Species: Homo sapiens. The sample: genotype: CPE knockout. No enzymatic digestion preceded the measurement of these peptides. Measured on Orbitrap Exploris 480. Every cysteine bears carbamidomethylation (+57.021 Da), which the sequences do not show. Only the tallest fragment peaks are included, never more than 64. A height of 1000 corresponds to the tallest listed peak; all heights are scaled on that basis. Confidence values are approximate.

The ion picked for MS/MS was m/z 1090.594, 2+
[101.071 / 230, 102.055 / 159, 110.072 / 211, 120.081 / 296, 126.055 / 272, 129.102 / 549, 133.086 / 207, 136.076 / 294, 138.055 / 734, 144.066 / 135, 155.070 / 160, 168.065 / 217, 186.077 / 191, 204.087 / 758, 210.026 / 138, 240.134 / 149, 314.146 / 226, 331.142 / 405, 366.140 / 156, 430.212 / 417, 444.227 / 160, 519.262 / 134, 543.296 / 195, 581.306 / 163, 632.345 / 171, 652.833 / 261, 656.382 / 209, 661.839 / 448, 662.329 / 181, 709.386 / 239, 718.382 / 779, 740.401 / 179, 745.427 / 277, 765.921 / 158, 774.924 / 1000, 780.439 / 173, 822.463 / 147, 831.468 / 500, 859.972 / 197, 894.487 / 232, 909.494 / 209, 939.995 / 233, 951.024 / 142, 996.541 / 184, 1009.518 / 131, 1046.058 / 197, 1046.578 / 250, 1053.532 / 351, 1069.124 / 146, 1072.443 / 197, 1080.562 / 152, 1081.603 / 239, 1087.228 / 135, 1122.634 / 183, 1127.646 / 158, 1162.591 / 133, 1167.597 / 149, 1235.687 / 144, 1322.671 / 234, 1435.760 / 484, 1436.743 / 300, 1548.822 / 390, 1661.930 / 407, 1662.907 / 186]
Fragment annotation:
| m/z | ion |
|---|---|
| 101.071 | Imm-Q |
| 102.055 | Imm-E |
| 314.146 | b3 |
| 331.142 | int(IGC) |
| 430.212 | int(GCLV) |
| 444.227 | y4-H2O |
| 519.262 | y5 |
| 581.306 | b6 |
| 632.345 | y6 |
| 652.833 | b14-H2O 2+ |
| 661.839 | b14 2+ |
| 718.382 | b15 2+ |
| 745.427 | y7 |
| 765.921 | b16-H2O 2+ |
| 774.924 | b16 2+ |
| 780.439 | b8 |
| 822.463 | b17-H2O 2+ |
| 831.468 | b17 2+ |
| 859.972 | b18 2+ |
| 909.494 | b9 |
| 939.995 | b19 2+ |
| 996.541 | b20 2+ |
| 1046.058 | b21 2+ |
| 1053.532 | b11 |
| 1081.603 | prec-H2O 2+ |
| 1127.646 | y11 |
| 1322.671 | b14 |
| 1435.760 | b15 |
| 1548.822 | b16 |
| 1661.930 | b17 |
Putative peptide: GQQPVAKAEGSPTAILIGCLVA
Probability: 99%
Mods: only the fixed ones
From protein: Epithelial discoidin domain-containing receptor 1 (DDR1, Q08345)
Organism: Homo sapiens
Order not shown by the fragments: G1-Q3, P4-A6, K7-A8, G10-S11, P12-A14